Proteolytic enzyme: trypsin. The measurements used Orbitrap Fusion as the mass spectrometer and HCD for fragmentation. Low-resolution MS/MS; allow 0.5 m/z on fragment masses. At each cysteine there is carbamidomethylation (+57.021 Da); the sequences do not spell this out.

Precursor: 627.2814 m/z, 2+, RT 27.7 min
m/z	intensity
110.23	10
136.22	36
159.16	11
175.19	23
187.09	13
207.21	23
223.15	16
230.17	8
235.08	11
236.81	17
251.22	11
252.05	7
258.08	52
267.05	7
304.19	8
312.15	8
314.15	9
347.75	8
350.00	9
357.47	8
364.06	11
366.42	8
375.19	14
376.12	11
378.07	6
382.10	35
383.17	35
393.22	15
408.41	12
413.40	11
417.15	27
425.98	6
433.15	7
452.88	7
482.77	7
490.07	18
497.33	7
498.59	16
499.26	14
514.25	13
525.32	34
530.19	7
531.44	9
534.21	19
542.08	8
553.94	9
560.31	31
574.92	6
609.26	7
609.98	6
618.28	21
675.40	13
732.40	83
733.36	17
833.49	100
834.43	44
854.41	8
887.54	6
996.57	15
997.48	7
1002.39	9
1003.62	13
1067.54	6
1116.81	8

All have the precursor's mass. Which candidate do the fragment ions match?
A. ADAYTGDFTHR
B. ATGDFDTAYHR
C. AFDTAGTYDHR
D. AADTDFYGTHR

Option A. Matched b and y ions by option: 15 for A, 4 for B, 2 for C and 6 for D.

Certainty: confident
Interpreted peaks: {"y1+ +R": 175.19, "y2+ +H": 312.15, "y3+ +T": 413.40, "y4+ +F": 560.31, "y5+ +D": 675.40, "y6+ +G": 732.40, "y7+ +T": 833.49, "y7++": 417.15, "y8+ +Y": 996.57, "y9+ +A": 1067.54, "y9++": 534.21, "b2+ +AD": 187.09, "b3+ +A": 258.08, "y7-H2O++": 408.41, "y9-H2O++": 525.32, "a2+": 159.16, "a3+": 230.17, "a4+": 393.22, "prec-H2O++": 618.28, "H immonium": 110.23, "Y immonium": 136.22, "y6+ iso1": 733.36, "y7+ iso1": 834.43, "y8+ iso1": 997.48}